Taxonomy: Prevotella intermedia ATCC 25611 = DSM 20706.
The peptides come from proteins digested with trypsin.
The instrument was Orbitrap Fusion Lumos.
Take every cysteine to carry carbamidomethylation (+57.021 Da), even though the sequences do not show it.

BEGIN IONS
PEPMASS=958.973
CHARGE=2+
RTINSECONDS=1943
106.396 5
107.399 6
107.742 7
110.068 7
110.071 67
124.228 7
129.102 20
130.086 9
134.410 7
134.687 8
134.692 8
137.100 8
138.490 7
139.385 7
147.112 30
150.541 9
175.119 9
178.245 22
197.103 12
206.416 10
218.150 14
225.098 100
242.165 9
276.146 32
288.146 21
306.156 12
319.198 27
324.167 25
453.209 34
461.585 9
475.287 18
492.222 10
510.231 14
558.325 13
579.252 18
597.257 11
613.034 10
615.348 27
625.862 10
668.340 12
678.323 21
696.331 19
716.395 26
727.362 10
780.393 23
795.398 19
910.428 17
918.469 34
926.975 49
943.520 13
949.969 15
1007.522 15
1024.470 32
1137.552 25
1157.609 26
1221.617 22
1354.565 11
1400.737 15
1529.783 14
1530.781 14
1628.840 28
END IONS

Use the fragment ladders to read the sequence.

At charge 2+, a precursor m/z of 958.973 gives a neutral mass of 1915.931 Da.

y ions in order from the C-terminus, measured from water plus a proton (19.018):
y1 147.112: +128.094 = K
y2 218.150: +71.038 = A
y3 319.198: +101.048 = T
y(n) 475.287: +156.089 = a gap that may be R, or G + V (this step gives no order)
y(n) 780.393: +305.106 = an unassigned stretch
y(n) 1007.522: +227.129 = a gap that may be A + R, or L/I + N, or Q + V (this step gives no order)
y(n) 1221.617: +214.095 = a gap that may be D + V (this step gives no order)
Gap between the last y ion and the whole peptide (MH+): 695.32 = an unassigned stretch

b ladder, starting at 1.007 for a proton, read from the N-terminus:
b2 225.098: +224.091 = a gap that may be H + S (this step gives no order)
b3 324.167: +99.069 = V
b4 453.209: +129.042 = E
b5 510.231: +57.022 = G
b6 597.257: +87.026 = S
b7 696.331: +99.074 = V
b8 795.398: +99.067 = V
b9 910.428: +115.030 = D
b10 1024.470: +114.042 = N
b11 1137.552: +113.082 = L/I

Together the steps give <224.091>VEGSVVDNL<305.106><156.089>TAK, with each open stretch written as its mass. I and L are not distinguished.

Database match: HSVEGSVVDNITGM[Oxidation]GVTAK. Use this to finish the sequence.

Gap 224.091 -> HS (224.091)
Gap 305.106 -> TGM[Oxidation] (305.105)
Gap 156.089 -> GV (156.090)
Its calculated mass is 1915.931 Da, and the precursor gives 1915.931.

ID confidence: 0.99
What each peak is: 147.112 = y1, 218.150 = y2, 319.198 = y3, 475.287 = y5, 780.393 = y8, 1007.522 = y10, 1221.617 = y12, 225.098 = b2, 324.167 = b3, 453.209 = b4, 510.231 = b5, 597.257 = b6, 696.331 = b7, 795.398 = b8, 910.428 = b9, 1024.470 = b10, 1137.552 = b11, 129.102 = y1-H2O, 130.086 = y1-NH3, 558.325 = y6-CH4SO, 615.348 = y7-CH4SO, 716.395 = y8-CH4SO, 943.520 = y10-CH4SO, 1157.609 = y12-CH4SO, 1400.737 = y15-CH4SO, 1529.783 = y16-CH4SO, 1628.840 = y17-CH4SO, 306.156 = b3-H2O, 492.222 = b5-H2O, 579.252 = b6-H2O, 678.323 = b7-H2O, 197.103 = a2, 668.340 = a7, 926.975 = prec-CH4SO++, 949.969 = prec-H2O++, 110.071 = imm H, 1530.781 = y16-CH4SO M+1